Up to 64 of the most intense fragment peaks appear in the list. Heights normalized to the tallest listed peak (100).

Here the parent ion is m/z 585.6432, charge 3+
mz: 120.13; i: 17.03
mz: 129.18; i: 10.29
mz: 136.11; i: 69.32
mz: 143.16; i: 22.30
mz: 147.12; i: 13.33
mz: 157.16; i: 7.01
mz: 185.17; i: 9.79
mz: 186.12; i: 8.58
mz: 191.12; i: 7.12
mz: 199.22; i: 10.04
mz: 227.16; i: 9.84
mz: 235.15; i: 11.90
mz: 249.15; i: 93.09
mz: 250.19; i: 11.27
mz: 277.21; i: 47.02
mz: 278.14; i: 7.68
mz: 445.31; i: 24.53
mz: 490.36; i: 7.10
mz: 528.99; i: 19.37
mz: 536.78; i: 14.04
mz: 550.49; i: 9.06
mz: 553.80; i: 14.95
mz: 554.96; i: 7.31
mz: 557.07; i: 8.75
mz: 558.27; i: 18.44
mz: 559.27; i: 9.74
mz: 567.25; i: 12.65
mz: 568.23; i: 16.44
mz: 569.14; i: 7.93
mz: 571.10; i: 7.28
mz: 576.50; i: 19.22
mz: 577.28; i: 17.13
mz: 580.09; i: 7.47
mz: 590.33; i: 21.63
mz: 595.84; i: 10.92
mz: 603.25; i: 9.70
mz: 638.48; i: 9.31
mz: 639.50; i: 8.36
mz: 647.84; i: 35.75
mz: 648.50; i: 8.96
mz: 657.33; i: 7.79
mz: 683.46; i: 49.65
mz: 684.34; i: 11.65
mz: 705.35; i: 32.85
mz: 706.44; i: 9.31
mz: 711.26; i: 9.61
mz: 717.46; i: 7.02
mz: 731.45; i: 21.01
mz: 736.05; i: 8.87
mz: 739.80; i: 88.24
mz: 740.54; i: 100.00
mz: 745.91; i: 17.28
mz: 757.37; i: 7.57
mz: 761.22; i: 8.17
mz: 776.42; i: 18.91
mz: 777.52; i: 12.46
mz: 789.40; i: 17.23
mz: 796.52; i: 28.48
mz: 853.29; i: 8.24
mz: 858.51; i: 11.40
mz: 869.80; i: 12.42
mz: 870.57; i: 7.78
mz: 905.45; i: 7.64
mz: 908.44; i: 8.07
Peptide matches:
- YLLADC[+57.0215]NEAFIK[+57.0215]IK | 70%
Observed mass: 1753.908 Da
Marked peaks:
147.12	y1
445.31	y3
705.35	y5
776.42	y6
905.45	y7
647.84	y10^2
683.46	y11^2
739.80	y12^2
277.21	b2
576.50	b5
490.36	b8^2
129.18	y1-18
249.15	a2
558.27	y4 or b5-18
590.33	y9^2 or b10-18^2
120.13	imm. F
136.11	imm. Y
706.44	y5 isotope

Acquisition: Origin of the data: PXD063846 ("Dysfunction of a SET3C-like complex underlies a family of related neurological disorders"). The origin of the sample is Mus musculus. Recorded for this sample: material: cells; treatment: bait: wild-type EGFP-ANKRD11. Digest: trypsin. Fragmentation was carried out by HCD. The fragment scans are low resolution (about ±0.5 m/z).